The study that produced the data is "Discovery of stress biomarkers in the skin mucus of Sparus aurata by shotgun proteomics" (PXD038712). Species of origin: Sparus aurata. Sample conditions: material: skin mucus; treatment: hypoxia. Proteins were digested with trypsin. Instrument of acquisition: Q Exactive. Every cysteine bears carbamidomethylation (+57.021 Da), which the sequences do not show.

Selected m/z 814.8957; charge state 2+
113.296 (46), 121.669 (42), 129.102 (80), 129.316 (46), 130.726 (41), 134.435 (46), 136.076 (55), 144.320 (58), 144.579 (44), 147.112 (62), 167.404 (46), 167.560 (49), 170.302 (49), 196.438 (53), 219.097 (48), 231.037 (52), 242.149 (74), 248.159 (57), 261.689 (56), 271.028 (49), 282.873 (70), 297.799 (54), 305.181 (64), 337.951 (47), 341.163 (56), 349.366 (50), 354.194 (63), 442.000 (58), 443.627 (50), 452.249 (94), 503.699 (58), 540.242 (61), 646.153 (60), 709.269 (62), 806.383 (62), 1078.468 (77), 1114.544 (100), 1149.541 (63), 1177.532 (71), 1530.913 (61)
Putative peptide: NCRYDGQIAVFGTK [0.90]
Modifications: only the fixed ones
Formula: C70H109N21O22S
Monoisotopic mass: 1627.7777 Da
Precursor mass error: -0.5 ppm
Backbone bonds with an ion: 6 of 13
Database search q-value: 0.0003
Source protein: E1 ubiquitin-activating enzyme (uba1, A0A671UQN0)
Precursor neutral mass: 1627.777 Da
Fragment ions:
113.296 46 unassigned
121.669 42 unassigned
129.102 80 y1-18
129.316 46 unassigned
130.726 41 unassigned
134.435 46 unassigned
136.076 55 Imm-Y
144.320 58 unassigned
144.579 44 unassigned
147.112 62 y1
167.404 46 unassigned
167.560 49 unassigned
170.302 49 unassigned
196.438 53 unassigned
219.097 48 unassigned
231.037 52 unassigned
242.149 74 unassigned
248.159 57 y2
261.689 56 unassigned
271.028 49 unassigned
282.873 70 unassigned
297.799 54 unassigned
305.181 64 y3
337.951 47 unassigned
341.163 56 unassigned
349.366 50 unassigned
354.194 63 unassigned
442.000 58 unassigned
443.627 50 unassigned
452.249 94 y4
503.699 58 unassigned
540.242 61 unassigned
646.153 60 unassigned
709.269 62 b5
806.383 62 precursor-17^2
1078.468 77 b9
1114.544 100 unassigned
1149.541 63 a10
1177.532 71 b10
1530.913 61 unassigned